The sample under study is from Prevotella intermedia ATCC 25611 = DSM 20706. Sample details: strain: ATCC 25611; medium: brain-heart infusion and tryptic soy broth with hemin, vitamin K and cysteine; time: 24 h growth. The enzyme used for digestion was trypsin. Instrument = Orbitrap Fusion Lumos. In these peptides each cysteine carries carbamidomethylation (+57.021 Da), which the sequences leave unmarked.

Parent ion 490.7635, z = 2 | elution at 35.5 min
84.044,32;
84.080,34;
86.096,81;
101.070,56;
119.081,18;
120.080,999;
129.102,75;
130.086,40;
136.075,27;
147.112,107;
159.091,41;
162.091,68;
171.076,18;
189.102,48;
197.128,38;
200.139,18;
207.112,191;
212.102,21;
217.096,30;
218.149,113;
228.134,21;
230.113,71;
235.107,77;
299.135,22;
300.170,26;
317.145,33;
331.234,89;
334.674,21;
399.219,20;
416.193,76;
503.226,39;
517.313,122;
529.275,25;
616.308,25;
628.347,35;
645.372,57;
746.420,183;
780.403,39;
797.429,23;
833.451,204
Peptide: FSTQWLAK
Certainty: 99%
Alternatives: none close
Mods: none
Monoisotopic mass: 979.5127 Da
Precursor error: -0.3 ppm
Explained intensity: 89%
Backbone bonds with an ion: 7 of 7
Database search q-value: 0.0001
Residues whose order the peaks leave open: none
Marked peaks: imm. Q-NH3 at 84.044; imm. K-NH3 at 84.080; imm. L/I at 86.096; imm. Q at 101.070; imm. F at 120.080; y1-H2O at 129.102; y1-NH3 at 130.086; y1 at 147.112; imm. W at 159.091; y2-H2O at 200.139; a2 at 207.112; TQ-H2O internal at 212.102; b2-H2O at 217.096; y2 at 218.149; TQ internal at 230.113; b2 at 235.107; STQ-H2O internal at 299.135; WL internal at 300.170; STQ internal at 317.145; y3 at 331.234; TQW internal at 416.193; STQW internal at 503.226; y4 at 517.313; TQWL internal at 529.275; y5-NH3 at 628.347; y5 at 645.372; y6 at 746.420; y7 at 833.451